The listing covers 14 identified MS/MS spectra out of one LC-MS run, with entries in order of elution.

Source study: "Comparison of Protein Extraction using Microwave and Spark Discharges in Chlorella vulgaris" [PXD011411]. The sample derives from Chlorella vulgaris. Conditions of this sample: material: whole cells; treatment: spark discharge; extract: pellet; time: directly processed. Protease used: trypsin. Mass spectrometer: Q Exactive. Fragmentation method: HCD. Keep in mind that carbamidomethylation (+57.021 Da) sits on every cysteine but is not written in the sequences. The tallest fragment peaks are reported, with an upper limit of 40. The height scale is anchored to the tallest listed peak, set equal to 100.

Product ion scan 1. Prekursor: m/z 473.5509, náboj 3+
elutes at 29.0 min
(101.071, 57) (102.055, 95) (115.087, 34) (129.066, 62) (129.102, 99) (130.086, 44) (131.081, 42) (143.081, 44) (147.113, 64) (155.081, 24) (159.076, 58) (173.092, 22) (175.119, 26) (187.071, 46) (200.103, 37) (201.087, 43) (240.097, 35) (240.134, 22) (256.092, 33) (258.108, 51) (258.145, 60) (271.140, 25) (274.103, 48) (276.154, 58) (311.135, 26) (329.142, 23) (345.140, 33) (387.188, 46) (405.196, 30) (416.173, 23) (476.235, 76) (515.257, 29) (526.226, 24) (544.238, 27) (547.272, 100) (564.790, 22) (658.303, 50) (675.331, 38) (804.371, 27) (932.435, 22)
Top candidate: ASDAAAGAEQAAEEK
Estimated probability: 0.99
Next best: none
Formula: C56H91N17O26
Calculated monoisotopic mass: 1417.6321 Da
Precursor error: -0.9 ppm
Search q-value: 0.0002
Protein match: Uncharacterized protein (D9Q98_008985, A0A9D4TGZ0)
Fragment annotation:
- y1, 147.113
- y2, 276.154
- y3, 405.196
- y4, 476.235
- y5, 547.272
- y6, 675.331
- y7, 804.371
- y9, 932.435
- b2, 159.076
- b3, 274.103
- b4, 345.140
- b5, 416.173
- b7, 544.238
- y1-18, 129.102
- y1-17, 130.086
- y2-18, 258.145
- y3-18, 387.188
- y6-17, 658.303
- b3-18, 256.092
- b7-18, 526.226
- a2, 131.081
- internal AA-28, 115.087
- internal AG, 129.066
- internal AA, 143.081
- internal AE-28, 173.092
- internal DA, 187.071
- internal QA, 200.103
- internal AE, 201.087
- internal EQ-18, 240.097
- internal EQ, 258.108
- internal QAA, 271.140
- Q immonium, 101.071
- E immonium, 102.055

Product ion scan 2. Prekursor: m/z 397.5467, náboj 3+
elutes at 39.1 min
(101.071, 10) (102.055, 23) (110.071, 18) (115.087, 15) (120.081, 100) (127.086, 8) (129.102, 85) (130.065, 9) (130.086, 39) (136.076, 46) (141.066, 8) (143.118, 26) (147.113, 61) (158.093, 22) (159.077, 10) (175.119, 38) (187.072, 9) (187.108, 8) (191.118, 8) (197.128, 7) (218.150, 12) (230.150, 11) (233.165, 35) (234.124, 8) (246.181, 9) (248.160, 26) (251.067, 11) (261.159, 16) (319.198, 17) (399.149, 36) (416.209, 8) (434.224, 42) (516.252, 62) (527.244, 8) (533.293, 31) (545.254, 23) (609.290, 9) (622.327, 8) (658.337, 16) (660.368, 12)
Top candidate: KEASELVDATK
Estimated probability: 0.99
Next best: none
Formula: C50H87N13O20
Calculated monoisotopic mass: 1189.6190 Da
Precursor error: -0.6 ppm
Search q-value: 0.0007
Protein match: Uncharacterized protein (D9Q98_008180, A0A9D4YSZ8)
Fragment annotation:
- y1, 147.113
- y2, 248.160
- y3, 319.198
- y4, 434.224
- y5, 533.293
- b4, 416.209
- b5, 545.254
- b6, 658.337
- y1-18, 129.102
- y1-17, 130.086
- b5-18, 527.244
- a2, 230.150
- E immonium, 102.055

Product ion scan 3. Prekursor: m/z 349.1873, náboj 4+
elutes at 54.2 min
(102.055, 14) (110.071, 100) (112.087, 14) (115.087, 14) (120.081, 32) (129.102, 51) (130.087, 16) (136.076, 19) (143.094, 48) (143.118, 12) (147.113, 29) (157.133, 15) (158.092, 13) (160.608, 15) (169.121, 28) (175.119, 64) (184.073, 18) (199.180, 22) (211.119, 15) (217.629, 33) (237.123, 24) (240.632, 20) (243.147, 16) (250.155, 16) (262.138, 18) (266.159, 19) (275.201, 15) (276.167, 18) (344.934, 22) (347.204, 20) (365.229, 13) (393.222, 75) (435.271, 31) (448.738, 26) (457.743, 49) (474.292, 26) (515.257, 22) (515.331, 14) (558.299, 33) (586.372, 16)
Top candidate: HKVDEARPNATR
Estimated probability: 0.99
Next best: none
Formula: C57H96N22O19
Calculated monoisotopic mass: 1392.7222 Da
Precursor error: -1.5 ppm
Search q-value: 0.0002
Protein match: Antifreeze protein (hiC12, Q9SLP7)
Fragment annotation:
- y1, 175.119
- y2, 276.167
- y3, 347.204
- y5, 558.299
- y7^2+, 393.222
- y8^2+, 457.743
- y9^2+, 515.257
- b2, 266.159
- b3, 365.229
- b4^2+, 240.632
- y1-17, 158.092
- y8-18^2+, 448.738
- p-17^4+, 344.934
- E immonium, 102.055
- H immonium, 110.071
- R-17 immonium, 112.087

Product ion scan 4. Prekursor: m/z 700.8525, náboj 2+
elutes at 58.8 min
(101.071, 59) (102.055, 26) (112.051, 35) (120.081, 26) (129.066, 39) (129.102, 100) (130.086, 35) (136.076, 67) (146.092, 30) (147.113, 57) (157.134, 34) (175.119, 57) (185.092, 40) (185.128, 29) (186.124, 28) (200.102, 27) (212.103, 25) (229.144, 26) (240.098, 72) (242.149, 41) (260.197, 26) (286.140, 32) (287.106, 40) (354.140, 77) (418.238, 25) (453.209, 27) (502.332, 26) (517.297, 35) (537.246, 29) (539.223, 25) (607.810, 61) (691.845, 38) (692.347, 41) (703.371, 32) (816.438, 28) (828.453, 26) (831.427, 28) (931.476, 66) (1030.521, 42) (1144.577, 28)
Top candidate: QQNVDEAVEQLK
Estimated probability: 0.99
Next best: none
Formula: C58H97N17O23
Calculated monoisotopic mass: 1399.6943 Da
Precursor error: -2.8 ppm
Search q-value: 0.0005
Protein match: Dehydrogenase/reductase SDR family member 4 (D9Q98_001793, A0A9D4Z022)
Fragment annotation:
- y1, 147.113
- y2, 260.197
- y4, 517.297
- y7, 816.438
- y8, 931.476
- y9, 1030.521
- y10, 1144.577
- y1-18, 129.102
- y1-17, 130.086
- b2-17, 240.098
- b3-17, 354.140
- b4-17, 453.209
- a1, 101.071
- p-18^2+, 691.845
- p-17^2+, 692.347
- E immonium, 102.055

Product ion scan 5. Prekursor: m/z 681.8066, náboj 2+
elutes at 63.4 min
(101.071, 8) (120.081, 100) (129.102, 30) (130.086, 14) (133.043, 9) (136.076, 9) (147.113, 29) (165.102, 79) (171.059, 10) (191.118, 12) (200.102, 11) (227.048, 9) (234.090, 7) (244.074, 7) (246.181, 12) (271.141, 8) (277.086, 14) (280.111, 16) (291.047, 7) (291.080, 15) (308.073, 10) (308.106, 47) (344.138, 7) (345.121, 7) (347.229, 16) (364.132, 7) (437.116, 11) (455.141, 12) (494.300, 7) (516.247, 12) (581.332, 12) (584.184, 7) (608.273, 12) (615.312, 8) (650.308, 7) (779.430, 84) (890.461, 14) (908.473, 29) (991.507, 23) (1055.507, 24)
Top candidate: FCM[+15.9949]EPTSFTVK
Estimated probability: 0.99
Next best: none
Formula: C60H91N13O19S2
Calculated monoisotopic mass: 1361.5996 Da
Precursor error: -0.7 ppm
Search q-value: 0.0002
Protein match: 33kDa oxygen evolving protein of photosystem II (D9Q98_002581, A0A9D4TTL9)
Fragment annotation:
- y1, 147.113
- y2, 246.181
- y3, 347.229
- y4, 494.300
- y5, 581.332
- y7, 779.430
- y8, 908.473
- y9, 1055.507
- y10^2+, 608.273
- b2, 308.106
- b3, 455.141
- b4, 584.184
- y1-18, 129.102
- y1-17, 130.086
- y8-18, 890.461
- y9-64, 991.507
- a2, 280.111
- internal M[+15.9949]E, 277.086
- internal CM[+15.9949], 308.073
- internal CM[+15.9949]E, 437.116
- F immonium, 120.081
- C(cam) immonium, 133.043

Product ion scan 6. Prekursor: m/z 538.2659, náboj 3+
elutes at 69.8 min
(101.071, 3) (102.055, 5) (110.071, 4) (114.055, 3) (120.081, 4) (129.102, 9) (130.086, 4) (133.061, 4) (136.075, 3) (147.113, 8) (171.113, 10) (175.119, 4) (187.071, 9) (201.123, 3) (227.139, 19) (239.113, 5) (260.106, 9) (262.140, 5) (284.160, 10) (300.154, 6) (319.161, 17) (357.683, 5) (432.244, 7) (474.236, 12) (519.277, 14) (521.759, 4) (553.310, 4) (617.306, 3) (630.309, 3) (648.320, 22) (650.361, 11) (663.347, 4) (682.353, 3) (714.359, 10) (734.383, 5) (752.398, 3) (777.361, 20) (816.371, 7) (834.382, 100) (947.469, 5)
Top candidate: THIDLTAM[+15.9949]PPM[+15.9949]TPR
Estimated probability: 0.90
Next best: none
Formula: C68H113N19O22S2
Calculated monoisotopic mass: 1611.7749 Da
Precursor error: +0.6 ppm
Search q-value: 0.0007
Fragment annotation:
- y1, 175.119
- y5, 617.306
- y6, 714.359
- y6^2+, 357.683
- b2, 239.113
- b7, 752.398
- y5-64, 553.310
- y5-18^2+, 300.154
- y6-64, 650.361
- b6-18, 663.347
- b7-18, 734.383
- H immonium, 110.071

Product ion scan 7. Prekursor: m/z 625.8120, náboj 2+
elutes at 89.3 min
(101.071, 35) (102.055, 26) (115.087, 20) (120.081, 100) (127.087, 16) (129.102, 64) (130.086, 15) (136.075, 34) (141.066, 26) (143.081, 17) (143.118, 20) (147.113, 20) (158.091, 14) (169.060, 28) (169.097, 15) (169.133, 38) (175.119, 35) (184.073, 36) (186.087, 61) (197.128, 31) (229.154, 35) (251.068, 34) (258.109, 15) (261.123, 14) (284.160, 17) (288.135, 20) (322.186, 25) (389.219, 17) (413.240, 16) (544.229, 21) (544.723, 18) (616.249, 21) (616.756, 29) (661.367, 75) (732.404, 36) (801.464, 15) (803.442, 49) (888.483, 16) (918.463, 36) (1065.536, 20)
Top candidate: ANFDAAPLEFR
Estimated probability: 0.99
Next best: none
Formula: C57H83N15O17
Calculated monoisotopic mass: 1249.6091 Da
Precursor error: +0.2 ppm
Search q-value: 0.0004
Protein match: Magnesium-chelatase subunit ChlI (chlI, P56304)
Fragment annotation:
- y1, 175.119
- y2, 322.186
- y5, 661.367
- y6, 732.404
- y7, 803.442
- y8, 918.463
- y9, 1065.536
- b2, 186.087
- b2-17, 169.060
- a2, 158.091
- internal AA-28, 115.087
- internal AA, 143.081
- internal AP, 169.097
- internal DAA, 258.109
- E immonium, 102.055
- F immonium, 120.081

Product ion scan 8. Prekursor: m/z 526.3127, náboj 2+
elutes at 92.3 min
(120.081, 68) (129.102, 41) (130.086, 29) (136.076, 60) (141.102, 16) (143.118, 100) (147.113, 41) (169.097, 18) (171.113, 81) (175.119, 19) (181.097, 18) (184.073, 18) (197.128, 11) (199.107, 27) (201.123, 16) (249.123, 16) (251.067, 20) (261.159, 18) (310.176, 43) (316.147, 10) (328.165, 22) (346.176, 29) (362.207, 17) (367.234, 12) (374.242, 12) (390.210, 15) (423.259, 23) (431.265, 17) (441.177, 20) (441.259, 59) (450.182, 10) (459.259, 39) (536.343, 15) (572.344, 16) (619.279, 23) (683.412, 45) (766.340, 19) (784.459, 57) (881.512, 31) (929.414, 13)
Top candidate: VAPTFLLYK
Estimated probability: 0.99
Next best: none
Formula: C53H82N10O12
Calculated monoisotopic mass: 1050.6114 Da
Precursor error: -0.5 ppm
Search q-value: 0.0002
Protein match: Thioredoxin domain-containing protein (D9Q98_004322, A0A9D4TPK4)
Fragment annotation:
- y1, 147.113
- y2, 310.176
- y3, 423.259
- y4, 536.343
- y5, 683.412
- y6, 784.459
- y7, 881.512
- y7^2+, 441.259
- b2, 171.113
- y1-18, 129.102
- y1-17, 130.086
- a2, 143.118
- internal AP-28, 141.102
- internal AP, 169.097
- internal PT-18, 181.097
- internal PT, 199.107
- internal TF, 249.123
- internal FL, 261.159
- internal PTF-18, 328.165
- internal PTF, 346.176
- internal TFL, 362.207
- internal FLL, 374.242
- internal PTFL, 459.259
- internal PTFLL, 572.344
- F immonium, 120.081
- Y immonium, 136.076

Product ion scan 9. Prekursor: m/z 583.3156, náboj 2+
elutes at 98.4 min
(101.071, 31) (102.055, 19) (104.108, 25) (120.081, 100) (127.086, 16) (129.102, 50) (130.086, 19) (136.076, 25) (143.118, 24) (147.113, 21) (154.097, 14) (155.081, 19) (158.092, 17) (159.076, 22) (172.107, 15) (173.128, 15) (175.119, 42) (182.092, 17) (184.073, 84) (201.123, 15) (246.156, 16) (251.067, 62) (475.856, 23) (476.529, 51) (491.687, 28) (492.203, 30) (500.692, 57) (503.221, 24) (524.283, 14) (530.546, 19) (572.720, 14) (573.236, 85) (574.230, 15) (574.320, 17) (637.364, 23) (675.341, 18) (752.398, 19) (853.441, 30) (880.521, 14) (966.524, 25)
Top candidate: QALTDLFTTR
Estimated probability: 0.99
Next best: none
Formula: C51H84N14O17
Calculated monoisotopic mass: 1164.6139 Da
Precursor error: +2.4 ppm
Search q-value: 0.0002
Protein match: RNA helicase (D9Q98_008172, A0A9D4TG32)
Fragment annotation:
- y1, 175.119
- y4, 524.283
- y5, 637.364
- y6, 752.398
- y7, 853.441
- y8, 966.524
- y1-17, 158.092
- b2-18, 182.092
- a1, 101.071
- a2, 172.107
- F immonium, 120.081

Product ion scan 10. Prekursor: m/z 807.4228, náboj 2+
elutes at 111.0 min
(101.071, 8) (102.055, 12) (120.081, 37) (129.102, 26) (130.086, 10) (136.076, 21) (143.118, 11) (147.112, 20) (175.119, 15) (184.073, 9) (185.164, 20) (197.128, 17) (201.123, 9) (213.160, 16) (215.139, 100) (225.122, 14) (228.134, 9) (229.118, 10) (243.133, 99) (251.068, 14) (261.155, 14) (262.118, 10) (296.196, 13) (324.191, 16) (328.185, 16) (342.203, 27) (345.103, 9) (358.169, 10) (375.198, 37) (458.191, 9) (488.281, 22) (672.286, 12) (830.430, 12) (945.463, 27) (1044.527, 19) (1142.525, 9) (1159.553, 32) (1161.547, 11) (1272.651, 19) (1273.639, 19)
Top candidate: ELVLDVDDNLINNK
Estimated probability: 0.99
Next best: none
Formula: C69H116N18O26
Calculated monoisotopic mass: 1612.8308 Da
Precursor error: +0.1 ppm
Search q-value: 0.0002
Protein match: NAD(P)-binding domain-containing protein (D9Q98_007535, A0A9D4YVP2)
Fragment annotation:
- y1, 147.112
- y2, 261.155
- y3, 375.198
- y4, 488.281
- y7, 830.430
- y8, 945.463
- y9, 1044.527
- y10, 1159.553
- y11, 1272.651
- b2, 243.133
- b3, 342.203
- y1-18, 129.102
- y1-17, 130.086
- y3-17, 358.169
- y10-17, 1142.525
- b2-18, 225.122
- b3-18, 324.191
- a1, 102.055
- a2, 215.139
- internal LV-28, 185.164
- internal LD-28, 201.123
- internal LV, 213.160
- internal NL, 228.134
- internal LD, 229.118
- internal VLD, 328.185
- internal DDN, 345.103

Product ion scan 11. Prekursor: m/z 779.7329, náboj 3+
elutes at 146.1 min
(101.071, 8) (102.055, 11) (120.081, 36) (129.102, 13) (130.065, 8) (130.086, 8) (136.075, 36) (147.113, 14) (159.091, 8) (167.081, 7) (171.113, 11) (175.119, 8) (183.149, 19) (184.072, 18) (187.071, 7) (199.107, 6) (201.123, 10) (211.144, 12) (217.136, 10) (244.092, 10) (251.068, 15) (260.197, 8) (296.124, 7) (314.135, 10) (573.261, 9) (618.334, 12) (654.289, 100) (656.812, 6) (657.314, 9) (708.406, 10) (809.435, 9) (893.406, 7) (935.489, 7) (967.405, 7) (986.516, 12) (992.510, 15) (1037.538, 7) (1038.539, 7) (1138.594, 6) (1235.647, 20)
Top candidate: ENIDSGYLPLPTDLTYEGLVK
Estimated probability: 0.90
Next best: none
Formula: C106H165N23O36
Calculated monoisotopic mass: 2336.1788 Da
Precursor error: -0.8 ppm
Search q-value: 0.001
Protein match: VWFA domain-containing protein (D9Q98_008739, A0A9D4TIL6)
Fragment annotation:
- y1, 147.113
- y6, 708.406
- y7, 809.435
- y9, 1037.538
- y10, 1138.594
- y11, 1235.647
- y11^2+, 618.334
- b2, 244.092
- y1-18, 129.102
- y1-17, 130.086
- y19-18^2+, 1038.539
- a1, 102.055
- internal PTD-18, 296.124
- internal PTD, 314.135
- Y immonium, 136.075

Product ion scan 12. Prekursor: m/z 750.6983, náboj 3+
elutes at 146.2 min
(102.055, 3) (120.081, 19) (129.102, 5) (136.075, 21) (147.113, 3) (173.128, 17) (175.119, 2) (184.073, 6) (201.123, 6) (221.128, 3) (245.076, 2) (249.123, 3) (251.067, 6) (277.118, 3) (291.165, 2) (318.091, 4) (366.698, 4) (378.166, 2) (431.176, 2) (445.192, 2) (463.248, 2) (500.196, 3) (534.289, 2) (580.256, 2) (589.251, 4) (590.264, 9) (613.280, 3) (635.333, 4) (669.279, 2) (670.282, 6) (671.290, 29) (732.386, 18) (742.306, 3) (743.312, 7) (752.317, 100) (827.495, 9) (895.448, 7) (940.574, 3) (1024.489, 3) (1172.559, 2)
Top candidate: SLSDDILAYTFEYPTATASGK
Estimated probability: 0.90
Next best: none
Formula: C101H152N22O36
Calculated monoisotopic mass: 2249.0740 Da
Precursor error: -0.4 ppm
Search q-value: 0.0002
Protein match: PsbP C-terminal domain-containing protein (D9Q98_009025, A0A9D4YTH4)
Fragment annotation:
- y1, 147.113
- y3, 291.165
- y5, 463.248
- y6, 534.289
- y7, 635.333
- y8, 732.386
- y8^2+, 366.698
- y9, 895.448
- y10, 1024.489
- b2, 201.123
- y1-18, 129.102
- b5-18, 500.196
- b6-18, 613.280
- a2, 173.128
- internal SDD, 318.091
- internal TFE, 378.166
- internal LSDD, 431.176
- E immonium, 102.055
- F immonium, 120.081
- Y immonium, 136.075

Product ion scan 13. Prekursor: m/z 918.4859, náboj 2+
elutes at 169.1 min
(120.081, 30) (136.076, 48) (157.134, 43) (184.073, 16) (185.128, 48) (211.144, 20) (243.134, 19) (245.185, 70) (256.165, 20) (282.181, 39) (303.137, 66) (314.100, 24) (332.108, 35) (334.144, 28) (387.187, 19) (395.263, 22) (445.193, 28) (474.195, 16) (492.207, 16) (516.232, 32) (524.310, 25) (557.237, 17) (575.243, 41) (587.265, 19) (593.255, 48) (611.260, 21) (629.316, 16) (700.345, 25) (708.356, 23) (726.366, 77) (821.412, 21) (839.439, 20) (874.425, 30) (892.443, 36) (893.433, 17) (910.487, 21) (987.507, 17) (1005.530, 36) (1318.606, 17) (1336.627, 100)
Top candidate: YGSTTTPLAIESDIAALL
Estimated probability: 0.90
Next best: none
Formula: C82H134N18O29
Calculated monoisotopic mass: 1834.9564 Da
Precursor error: +0.5 ppm
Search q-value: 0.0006
Protein match: Glutathione peroxidase (D9Q98_008038, A0A9D4TI61)
Fragment annotation:
- y2, 245.185
- b6, 611.260
- b8, 821.412
- b9, 892.443
- b10, 1005.530
- b13, 1336.627
- b5-18, 492.207
- b6-18, 593.255
- b9-18, 874.425
- b10-18, 987.507
- b13-18, 1318.606
- internal IAA, 256.165
- internal PLA, 282.181
- internal ESD-18, 314.100
- internal ESD, 332.108
- internal SDIA, 387.187
- internal PLAI, 395.263
- internal IESD, 445.193
- internal PLAIE, 524.310
- Y immonium, 136.076

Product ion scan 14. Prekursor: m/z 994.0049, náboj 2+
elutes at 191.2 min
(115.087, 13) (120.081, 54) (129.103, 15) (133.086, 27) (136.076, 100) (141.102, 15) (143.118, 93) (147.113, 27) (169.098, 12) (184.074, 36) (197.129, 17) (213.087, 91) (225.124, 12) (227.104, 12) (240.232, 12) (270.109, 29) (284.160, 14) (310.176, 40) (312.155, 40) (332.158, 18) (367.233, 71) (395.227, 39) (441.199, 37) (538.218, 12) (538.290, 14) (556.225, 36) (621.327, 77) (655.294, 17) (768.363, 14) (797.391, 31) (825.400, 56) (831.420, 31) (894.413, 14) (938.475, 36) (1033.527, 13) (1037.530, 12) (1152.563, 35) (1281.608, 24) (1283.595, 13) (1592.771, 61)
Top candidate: [-17.0265]-QIGIPDVEDVISAELDYK
Estimated probability: 0.90
Next best: none
Formula: C89H139N19O32
Calculated monoisotopic mass: 1985.9834 Da
Precursor error: +6.0 ppm
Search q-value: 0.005
Protein match: Uncharacterized protein (D9Q98_001862, A0A9D4TV81)
Fragment annotation:
- y1, 147.113
- y2, 310.176
- y4, 538.290
- y7, 825.400
- y8, 938.475
- y10, 1152.563
- y11, 1281.608
- y14, 1592.771
- b2, 225.124
- b4, 395.227
- y1-18, 129.103
- a2, 197.129
- a4, 367.233
- internal PDV, 312.155
- internal PDVE, 441.199
- internal PDVED, 556.225
- internal PDVEDV, 655.294
- Y immonium, 136.076